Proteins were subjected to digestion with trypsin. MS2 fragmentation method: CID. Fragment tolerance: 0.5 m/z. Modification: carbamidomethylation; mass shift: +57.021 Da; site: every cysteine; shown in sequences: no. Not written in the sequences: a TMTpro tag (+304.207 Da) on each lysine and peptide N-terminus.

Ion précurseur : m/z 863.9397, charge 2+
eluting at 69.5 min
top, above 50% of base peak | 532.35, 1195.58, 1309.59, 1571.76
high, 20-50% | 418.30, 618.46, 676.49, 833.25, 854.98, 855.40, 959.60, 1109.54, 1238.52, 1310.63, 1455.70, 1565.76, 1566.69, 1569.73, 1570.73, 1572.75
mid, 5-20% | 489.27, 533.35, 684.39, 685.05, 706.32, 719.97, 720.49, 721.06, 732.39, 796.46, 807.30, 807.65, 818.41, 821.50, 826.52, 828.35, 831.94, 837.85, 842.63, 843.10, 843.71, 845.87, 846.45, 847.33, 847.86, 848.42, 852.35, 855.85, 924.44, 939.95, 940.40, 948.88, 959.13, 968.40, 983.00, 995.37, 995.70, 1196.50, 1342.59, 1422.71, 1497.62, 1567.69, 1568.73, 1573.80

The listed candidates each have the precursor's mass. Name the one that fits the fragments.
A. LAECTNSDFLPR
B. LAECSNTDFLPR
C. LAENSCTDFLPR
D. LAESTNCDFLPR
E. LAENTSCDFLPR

E - LAENTSCDFLPR.

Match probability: 99%
Peak assignments: 418.30: b1, 489.27: b2, 532.35: y4, 533.35: y4 13C, 618.46: b3, 732.39: b4, 807.30: y6, 854.98: precursor-H2O(2+), 995.37: y8, 1109.54: y9, 1195.58: b8, 1196.50: b8 13C, 1238.52: y10, 1309.59: y11, 1310.63: y11 13C, 1342.59: b9, 1455.70: b10